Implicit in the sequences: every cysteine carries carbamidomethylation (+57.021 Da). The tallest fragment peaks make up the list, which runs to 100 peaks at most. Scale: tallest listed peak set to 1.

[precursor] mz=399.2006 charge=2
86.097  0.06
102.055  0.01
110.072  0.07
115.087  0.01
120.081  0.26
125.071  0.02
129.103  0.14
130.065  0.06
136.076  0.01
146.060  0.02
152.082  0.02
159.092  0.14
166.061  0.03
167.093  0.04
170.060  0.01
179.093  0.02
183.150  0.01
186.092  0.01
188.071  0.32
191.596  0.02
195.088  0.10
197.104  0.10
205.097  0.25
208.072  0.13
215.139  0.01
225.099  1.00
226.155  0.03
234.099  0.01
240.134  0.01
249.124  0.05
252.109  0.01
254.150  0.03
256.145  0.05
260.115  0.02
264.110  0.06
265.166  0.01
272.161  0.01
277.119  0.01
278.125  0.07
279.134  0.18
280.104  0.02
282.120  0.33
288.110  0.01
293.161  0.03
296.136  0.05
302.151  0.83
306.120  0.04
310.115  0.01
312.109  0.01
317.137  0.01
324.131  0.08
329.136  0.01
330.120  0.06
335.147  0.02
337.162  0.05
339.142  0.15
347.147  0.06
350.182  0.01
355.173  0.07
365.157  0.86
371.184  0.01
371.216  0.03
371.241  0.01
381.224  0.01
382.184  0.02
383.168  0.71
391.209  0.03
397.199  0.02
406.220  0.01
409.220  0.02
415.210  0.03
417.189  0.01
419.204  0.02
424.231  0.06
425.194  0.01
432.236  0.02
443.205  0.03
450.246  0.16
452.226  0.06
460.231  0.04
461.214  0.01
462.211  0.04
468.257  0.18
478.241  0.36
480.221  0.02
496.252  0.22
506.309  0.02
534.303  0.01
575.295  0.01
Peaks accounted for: 225.099 -> b(2), 365.157 -> b(4)-18, 302.151 -> y(2), 383.168 -> b(4), 478.241 -> b(5)-18, 282.120 -> b(3), 205.097 -> y(1), 496.252 -> b(5), 468.257 -> a(5), 159.092 -> immonium W, 195.088 -> int. HG, 197.104 -> a(2), 278.125 -> int. HGT-18, 110.072 -> immonium H, 355.173 -> a(4), 264.110 -> b(3)-18, 86.097 -> immonium L/I, 296.136 -> int. HGT, 167.093 -> int. HG-28, 254.150 -> int. GTI-18, 409.220 -> int. HGTI, 215.139 -> int. TI, 272.161 -> int. GTI, 575.295 -> b(6)-18
First choice: SHGTIPW (confidence 0.99)
Mods: none; Precursor error: -0.2 ppm; Intensity explained: 67%; Bond coverage: 5 of 6; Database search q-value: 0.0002

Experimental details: The sample analysed here came from Caenorhabditis elegans. Conditions of this sample: strain: syp-4::ha(ie29); gfp::cosa-1(meIs8); genotype: HA-tagged SYP-4, GFP-tagged COSA-1; material: meiotic nuclei from germline; time: young adult (48 hours after L1); medium: peptone-enriched nematode growth medium with E. coli OP50; treatment: bait: anti-HA antibody (SYP-4::HA); extract: anti-HA immunoprecipitation, in-gel digestion. Peptides were generated by digestion with chymotrypsin.